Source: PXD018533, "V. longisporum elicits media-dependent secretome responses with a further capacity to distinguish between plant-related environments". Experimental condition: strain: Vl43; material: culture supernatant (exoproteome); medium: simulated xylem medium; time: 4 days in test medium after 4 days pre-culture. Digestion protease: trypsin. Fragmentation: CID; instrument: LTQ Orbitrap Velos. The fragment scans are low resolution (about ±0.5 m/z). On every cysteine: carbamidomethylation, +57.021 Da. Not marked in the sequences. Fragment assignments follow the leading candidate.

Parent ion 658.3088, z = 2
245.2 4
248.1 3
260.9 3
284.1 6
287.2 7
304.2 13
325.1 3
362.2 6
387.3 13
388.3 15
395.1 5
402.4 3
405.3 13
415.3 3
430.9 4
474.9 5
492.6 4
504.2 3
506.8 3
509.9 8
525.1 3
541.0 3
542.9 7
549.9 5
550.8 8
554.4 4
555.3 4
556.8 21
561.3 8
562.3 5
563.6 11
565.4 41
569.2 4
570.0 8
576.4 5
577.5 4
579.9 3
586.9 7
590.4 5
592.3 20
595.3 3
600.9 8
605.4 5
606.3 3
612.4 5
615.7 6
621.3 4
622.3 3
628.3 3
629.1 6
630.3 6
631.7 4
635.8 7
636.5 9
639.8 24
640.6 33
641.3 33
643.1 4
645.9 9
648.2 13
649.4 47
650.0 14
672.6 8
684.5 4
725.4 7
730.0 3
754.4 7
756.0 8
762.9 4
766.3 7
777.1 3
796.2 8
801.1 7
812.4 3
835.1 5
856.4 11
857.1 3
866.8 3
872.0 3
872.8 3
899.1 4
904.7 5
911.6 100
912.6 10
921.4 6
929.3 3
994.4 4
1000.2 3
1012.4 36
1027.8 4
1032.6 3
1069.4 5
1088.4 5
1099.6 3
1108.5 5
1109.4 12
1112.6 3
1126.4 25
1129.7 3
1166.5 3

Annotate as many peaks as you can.
y3 +NGN	304.2
y4 +T	405.3
y5 +V	504.2
y7 +HI	754.4
y9 +MF	1032.6
y10 +P	1129.7
y10++	565.4
y11++ +A	600.9
b3 +DAP	284.1
b4 +M	415.3
b7 +FHI	812.4
b8 +V	911.6
b9 +T	1012.4
b10 +N	1126.4
y4-NH3	388.3
y10-NH3	1112.6
b10-H2O	1108.5
b11-NH3	1166.5
a4 or y4-H2O	387.3
precursor-H2O++	649.4
b8 isotope	912.6

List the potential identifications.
{"DAPMFHIVTNGN": "99%"}